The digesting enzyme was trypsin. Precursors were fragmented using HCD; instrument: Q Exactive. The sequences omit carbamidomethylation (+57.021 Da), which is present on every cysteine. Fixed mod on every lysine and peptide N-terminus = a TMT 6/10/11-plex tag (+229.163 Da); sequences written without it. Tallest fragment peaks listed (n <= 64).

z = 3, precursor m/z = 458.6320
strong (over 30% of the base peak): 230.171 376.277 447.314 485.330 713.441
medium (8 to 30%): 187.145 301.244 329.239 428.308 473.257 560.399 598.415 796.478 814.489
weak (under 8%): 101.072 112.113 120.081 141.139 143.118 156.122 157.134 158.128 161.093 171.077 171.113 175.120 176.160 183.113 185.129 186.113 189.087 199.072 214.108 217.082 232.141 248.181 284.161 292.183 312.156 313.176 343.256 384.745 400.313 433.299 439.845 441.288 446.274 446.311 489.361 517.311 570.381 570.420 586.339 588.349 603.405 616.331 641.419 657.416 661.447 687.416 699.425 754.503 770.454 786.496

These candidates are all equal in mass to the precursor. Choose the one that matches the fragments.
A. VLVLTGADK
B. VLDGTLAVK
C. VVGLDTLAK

Candidate C, VVGLDTLAK. b and y ions matched: 2 for A, 2 for B and 10 for C.

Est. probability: 0.99
Marked peaks:
376.28: y1
447.31: y2
560.40: y3
661.45: y4
329.24: b1
428.31: b2
485.33: b3
598.42: b4
713.44: b5
814.49: b6
796.48: b6-H2O
301.24: a1
400.31: a2
570.42: a4
786.50: a6
143.12: int GL-CO
157.13: int LA-CO
171.11: int GL
185.13: int LA
189.09: int DT-CO
199.07: int DT-H2O
217.08: int DT
230.17: tag ion